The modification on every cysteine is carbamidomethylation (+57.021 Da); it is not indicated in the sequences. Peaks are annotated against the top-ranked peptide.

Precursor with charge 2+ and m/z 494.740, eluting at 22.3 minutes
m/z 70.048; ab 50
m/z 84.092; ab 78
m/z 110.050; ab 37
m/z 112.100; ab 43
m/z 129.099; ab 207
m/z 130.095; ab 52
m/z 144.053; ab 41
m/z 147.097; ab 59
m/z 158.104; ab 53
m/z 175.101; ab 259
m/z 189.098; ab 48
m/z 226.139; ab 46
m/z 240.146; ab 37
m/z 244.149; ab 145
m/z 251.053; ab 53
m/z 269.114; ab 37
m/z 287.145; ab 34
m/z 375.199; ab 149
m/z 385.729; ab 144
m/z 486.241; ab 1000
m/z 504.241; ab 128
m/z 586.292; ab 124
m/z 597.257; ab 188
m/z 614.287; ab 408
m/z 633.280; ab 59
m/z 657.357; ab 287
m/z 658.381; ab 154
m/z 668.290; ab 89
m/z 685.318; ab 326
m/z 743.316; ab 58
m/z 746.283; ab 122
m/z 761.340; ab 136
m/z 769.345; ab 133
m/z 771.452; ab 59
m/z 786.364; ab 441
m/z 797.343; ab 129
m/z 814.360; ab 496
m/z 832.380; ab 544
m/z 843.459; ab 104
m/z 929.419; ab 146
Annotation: y3 (375.199), y4 (504.241), y5 (633.280), y6 (761.340), y7 (832.380), b5 (614.287), b6 (685.318), b7 (814.360), b5-17 (597.257), b6-17 (668.290), b7-17 (797.343), a5 (586.292)
What it could be: {"RAQEEAER": 0.99}
Calculated monoisotopic mass: 987.4734 Da
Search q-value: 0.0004
From protein: Ezrin (EZR, P15311)
Protein's organism: Homo sapiens
Precursor neutral mass: 987.465 Da
Residues the ladder does not order: none

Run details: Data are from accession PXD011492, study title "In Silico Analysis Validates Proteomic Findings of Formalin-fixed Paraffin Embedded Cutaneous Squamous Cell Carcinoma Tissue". Derived from Homo sapiens. Conditions of this sample: material: skin tissue, formalin-fixed paraffin-embedded, laser-capture microdissected; clinical group: cutaneous squamous cell carcinoma tumor. Protease: trypsin. For these measurements the instrument was LTQ Orbitrap.